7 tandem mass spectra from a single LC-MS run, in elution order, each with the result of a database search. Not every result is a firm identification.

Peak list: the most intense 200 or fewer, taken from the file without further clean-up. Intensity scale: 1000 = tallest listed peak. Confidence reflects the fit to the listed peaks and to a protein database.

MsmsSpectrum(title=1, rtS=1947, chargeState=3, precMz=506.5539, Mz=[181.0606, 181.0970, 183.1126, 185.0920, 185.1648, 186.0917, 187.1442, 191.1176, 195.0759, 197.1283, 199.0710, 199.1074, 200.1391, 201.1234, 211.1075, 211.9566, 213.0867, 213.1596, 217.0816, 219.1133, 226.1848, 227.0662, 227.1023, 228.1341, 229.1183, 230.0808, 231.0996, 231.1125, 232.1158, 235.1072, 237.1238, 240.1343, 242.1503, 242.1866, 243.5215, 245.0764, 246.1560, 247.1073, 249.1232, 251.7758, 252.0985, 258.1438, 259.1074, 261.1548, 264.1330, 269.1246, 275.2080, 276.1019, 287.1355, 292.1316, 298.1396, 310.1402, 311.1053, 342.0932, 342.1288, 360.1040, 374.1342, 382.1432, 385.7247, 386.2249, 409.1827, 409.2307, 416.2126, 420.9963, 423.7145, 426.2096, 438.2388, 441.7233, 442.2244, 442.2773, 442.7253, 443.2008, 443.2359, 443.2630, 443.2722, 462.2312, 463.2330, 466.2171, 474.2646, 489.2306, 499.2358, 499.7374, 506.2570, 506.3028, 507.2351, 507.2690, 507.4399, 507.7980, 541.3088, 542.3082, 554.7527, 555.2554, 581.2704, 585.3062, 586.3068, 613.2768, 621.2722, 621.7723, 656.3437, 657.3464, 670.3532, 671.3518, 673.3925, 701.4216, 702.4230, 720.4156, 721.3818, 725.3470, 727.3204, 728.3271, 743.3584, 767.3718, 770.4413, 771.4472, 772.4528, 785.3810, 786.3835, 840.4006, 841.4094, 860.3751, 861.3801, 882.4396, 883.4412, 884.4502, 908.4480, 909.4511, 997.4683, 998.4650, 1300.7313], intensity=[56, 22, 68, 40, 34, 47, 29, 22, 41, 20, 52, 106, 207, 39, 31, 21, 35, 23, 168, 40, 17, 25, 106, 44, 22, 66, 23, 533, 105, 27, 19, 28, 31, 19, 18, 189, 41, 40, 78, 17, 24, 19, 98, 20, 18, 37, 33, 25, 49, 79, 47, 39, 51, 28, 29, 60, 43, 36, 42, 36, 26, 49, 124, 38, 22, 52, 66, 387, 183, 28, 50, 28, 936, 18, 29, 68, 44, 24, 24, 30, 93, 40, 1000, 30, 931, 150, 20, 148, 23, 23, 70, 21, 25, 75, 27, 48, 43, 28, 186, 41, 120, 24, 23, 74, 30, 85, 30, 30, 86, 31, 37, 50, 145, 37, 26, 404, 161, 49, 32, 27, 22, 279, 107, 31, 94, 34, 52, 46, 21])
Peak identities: -
Assignment: unknown
Measured neutral mass: 1516.640 Da

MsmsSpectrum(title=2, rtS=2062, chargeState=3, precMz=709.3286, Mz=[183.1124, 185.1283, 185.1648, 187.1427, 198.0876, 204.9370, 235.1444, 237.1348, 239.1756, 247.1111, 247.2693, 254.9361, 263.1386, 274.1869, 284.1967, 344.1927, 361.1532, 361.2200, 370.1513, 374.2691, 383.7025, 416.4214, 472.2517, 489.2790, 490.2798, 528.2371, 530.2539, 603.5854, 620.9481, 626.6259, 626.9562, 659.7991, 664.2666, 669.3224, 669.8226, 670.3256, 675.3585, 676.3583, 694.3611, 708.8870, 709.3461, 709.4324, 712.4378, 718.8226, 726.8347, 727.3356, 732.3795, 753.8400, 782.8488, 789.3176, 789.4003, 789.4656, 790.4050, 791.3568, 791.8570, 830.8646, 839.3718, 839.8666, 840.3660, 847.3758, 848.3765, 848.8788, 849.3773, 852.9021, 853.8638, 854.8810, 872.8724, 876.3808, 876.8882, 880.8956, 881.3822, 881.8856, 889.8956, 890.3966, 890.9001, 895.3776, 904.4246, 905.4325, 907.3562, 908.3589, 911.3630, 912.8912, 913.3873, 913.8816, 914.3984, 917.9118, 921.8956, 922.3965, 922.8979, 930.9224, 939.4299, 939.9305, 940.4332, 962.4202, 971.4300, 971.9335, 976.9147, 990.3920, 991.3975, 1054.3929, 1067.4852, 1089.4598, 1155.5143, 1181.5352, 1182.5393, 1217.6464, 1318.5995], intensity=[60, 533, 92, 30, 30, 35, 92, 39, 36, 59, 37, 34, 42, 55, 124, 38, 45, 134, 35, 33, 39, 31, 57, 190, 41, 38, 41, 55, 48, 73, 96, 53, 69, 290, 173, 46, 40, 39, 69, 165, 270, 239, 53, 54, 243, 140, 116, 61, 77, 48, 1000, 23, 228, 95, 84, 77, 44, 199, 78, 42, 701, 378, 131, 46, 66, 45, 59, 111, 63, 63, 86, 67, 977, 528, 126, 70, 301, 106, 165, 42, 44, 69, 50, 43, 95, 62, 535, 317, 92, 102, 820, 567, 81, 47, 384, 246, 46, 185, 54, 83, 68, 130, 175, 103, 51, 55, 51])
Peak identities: -
Assignment: unidentified
Measured neutral mass: 2124.964 Da

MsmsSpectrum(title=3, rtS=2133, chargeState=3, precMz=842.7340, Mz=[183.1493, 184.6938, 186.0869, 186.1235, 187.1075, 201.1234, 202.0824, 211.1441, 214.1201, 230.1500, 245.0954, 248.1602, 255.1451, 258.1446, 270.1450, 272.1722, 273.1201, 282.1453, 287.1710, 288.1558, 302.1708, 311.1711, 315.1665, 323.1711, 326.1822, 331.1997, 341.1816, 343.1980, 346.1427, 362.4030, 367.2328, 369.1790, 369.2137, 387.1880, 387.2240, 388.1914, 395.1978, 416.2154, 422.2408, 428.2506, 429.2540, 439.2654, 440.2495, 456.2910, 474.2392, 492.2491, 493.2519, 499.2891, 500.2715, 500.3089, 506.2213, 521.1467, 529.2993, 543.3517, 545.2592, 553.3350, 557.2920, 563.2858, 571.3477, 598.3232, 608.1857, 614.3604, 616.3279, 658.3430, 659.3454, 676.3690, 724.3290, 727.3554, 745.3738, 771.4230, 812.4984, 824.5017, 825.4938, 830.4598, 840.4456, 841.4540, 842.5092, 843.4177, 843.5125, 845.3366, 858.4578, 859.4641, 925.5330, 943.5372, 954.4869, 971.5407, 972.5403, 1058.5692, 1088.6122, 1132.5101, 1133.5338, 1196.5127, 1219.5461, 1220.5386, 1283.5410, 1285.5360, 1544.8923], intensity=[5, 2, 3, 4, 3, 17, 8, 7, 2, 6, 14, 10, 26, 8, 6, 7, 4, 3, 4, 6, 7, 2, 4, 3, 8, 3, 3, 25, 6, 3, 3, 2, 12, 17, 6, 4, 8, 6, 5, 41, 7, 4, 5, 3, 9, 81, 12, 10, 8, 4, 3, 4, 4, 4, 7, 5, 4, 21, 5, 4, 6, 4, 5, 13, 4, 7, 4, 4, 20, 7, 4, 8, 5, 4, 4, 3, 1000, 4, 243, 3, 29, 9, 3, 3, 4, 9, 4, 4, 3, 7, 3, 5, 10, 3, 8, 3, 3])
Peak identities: -
Assignment: no peptide assigned
Measured neutral mass: 2525.180 Da

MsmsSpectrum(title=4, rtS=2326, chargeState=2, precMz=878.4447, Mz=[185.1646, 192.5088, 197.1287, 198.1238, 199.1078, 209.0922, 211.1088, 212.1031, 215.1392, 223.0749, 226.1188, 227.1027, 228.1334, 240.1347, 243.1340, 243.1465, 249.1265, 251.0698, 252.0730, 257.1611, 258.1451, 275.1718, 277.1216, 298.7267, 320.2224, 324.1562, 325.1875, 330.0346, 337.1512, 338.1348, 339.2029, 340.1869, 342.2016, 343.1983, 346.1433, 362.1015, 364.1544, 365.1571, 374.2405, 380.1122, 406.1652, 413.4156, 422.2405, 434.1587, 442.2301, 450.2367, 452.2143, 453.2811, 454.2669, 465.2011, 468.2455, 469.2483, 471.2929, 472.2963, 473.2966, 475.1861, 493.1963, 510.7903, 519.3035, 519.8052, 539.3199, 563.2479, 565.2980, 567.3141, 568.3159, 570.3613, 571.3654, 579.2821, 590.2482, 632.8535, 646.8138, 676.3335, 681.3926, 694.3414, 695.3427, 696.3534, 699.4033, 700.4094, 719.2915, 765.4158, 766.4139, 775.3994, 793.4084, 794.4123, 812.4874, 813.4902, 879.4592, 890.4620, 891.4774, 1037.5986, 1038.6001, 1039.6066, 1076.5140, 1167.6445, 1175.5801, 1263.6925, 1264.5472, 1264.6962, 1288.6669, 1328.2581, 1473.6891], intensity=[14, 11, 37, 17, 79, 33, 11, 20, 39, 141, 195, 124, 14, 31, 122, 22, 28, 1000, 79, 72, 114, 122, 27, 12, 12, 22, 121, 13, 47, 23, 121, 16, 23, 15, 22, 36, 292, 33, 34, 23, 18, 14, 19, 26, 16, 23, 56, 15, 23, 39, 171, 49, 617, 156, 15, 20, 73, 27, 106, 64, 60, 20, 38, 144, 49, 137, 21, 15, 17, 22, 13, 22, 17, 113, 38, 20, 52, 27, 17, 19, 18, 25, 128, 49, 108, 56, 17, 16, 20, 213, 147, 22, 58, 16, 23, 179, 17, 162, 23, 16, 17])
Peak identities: -
Assignment: unknown
Measured neutral mass: 1754.875 Da

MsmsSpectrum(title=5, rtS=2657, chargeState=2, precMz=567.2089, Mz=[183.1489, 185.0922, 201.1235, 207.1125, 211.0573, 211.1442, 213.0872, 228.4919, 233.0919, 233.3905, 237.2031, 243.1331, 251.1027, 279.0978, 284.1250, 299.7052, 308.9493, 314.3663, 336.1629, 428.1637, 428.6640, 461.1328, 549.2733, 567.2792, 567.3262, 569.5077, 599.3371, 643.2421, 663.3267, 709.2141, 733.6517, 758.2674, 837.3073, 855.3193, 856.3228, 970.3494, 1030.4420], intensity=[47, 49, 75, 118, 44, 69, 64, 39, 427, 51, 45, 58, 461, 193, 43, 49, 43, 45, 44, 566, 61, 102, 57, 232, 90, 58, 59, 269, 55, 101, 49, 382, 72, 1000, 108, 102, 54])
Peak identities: -
Assignment: unassigned
Measured neutral mass: 1132.403 Da

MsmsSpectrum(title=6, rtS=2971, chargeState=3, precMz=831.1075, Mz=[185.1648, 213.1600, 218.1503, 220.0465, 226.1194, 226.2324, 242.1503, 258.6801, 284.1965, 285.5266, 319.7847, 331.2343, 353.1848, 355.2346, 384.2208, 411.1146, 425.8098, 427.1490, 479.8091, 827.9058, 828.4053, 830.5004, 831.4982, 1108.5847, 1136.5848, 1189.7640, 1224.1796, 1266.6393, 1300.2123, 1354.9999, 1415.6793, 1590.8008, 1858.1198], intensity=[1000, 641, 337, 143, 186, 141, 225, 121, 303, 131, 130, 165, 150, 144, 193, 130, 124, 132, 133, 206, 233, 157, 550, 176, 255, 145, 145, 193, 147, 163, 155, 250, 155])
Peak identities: -
Assignment: no peptide assigned
Measured neutral mass: 2490.301 Da

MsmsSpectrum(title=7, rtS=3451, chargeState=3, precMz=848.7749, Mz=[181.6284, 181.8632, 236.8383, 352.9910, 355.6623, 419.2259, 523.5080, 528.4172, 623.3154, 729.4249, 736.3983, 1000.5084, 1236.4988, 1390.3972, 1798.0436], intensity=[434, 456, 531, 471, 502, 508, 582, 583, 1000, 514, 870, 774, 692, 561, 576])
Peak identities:
b_4 419.2259
y_6 623.3154
y_7 736.3983
Assignment: [Gln->pyro-Glu]-QPLPFTTSLLQQAASNQLGFGSQK
Estimated confidence: low
Could also be: none close
Measured neutral mass: 2543.303 Da

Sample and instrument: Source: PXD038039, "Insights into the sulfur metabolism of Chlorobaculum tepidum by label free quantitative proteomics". Species of origin: Chlorobaculum tepidum TLS. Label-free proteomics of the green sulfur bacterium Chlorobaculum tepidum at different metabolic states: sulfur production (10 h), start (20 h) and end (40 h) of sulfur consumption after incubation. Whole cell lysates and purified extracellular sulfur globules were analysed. Sample conditions: material: extracellular sulfur globules; time: 40 hours post incubation. The digesting enzyme was trypsin. The fragments were produced by HCD.